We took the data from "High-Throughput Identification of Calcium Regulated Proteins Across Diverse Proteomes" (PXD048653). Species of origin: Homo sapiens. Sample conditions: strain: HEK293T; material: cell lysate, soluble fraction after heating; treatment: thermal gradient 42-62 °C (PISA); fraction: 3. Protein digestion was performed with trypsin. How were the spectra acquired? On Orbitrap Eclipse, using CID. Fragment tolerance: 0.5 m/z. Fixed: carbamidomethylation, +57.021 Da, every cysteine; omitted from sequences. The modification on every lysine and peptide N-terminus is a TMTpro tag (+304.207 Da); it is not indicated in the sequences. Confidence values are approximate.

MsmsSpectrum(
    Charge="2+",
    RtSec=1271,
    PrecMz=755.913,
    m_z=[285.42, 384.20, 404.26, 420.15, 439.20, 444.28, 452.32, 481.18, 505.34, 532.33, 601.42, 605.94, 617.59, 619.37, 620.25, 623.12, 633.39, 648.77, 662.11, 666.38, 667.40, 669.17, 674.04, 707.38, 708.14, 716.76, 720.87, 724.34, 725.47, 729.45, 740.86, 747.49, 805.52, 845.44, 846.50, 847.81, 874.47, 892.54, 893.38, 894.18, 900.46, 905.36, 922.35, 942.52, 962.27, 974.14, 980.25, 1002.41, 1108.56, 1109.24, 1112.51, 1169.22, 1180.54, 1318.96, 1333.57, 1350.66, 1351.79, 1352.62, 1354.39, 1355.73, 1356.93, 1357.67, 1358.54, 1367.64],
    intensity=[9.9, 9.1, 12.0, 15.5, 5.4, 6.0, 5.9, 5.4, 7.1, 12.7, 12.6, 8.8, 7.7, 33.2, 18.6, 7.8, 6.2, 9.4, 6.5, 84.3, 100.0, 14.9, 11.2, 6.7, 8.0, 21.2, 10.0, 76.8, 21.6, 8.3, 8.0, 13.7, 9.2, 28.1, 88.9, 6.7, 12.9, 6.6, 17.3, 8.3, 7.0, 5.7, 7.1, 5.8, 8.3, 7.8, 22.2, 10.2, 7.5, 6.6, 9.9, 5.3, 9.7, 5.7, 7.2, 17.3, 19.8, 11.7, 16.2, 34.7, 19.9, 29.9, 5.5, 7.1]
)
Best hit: VQSPEPPAPER
Reliability: 99%
Modifications: only the fixed ones; Calculated monoisotopic mass: 1509.8112 Da; Intensity explained: 22%; Bonds covered: 5 of 10; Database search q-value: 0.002; Protein match: Protein scribble homolog (SCRIB, Q14160); Taxon: Homo sapiens
Peak identities: y5²⁺ 285.42, y3-NH3 384.20, b1 404.26, y9-H2O²⁺ 481.18, b2 532.33, b3-H2O 601.42, b3 619.37, y6 666.38, b5 845.44, y8-H2O 874.47, y8 892.54, b6 942.52